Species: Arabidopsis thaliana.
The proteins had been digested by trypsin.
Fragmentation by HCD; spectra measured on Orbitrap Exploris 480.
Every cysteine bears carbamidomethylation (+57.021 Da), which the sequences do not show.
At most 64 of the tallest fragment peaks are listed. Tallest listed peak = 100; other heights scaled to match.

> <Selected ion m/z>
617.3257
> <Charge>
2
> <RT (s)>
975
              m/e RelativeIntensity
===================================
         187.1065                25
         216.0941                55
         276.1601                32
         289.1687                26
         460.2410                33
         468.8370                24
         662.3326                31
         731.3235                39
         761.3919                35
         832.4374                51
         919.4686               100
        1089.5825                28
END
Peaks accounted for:
m/z 276.16: y2 +TR
m/z 662.33: y5 +EKE
m/z 832.44: y7 +AV
m/z 919.47: y8 +S
m/z 460.24: y8(2+)
m/z 216.09: b3 +SGA
m/z 187.11: int. VS
Peptide matches:
  SGAVSAVEKETR	strong, 90%
Mods: none
Monoisotopic mass: 1232.6361 Da
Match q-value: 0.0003
Order taken from the database: S1-A3, A6-V7, E8-E10, T11-R12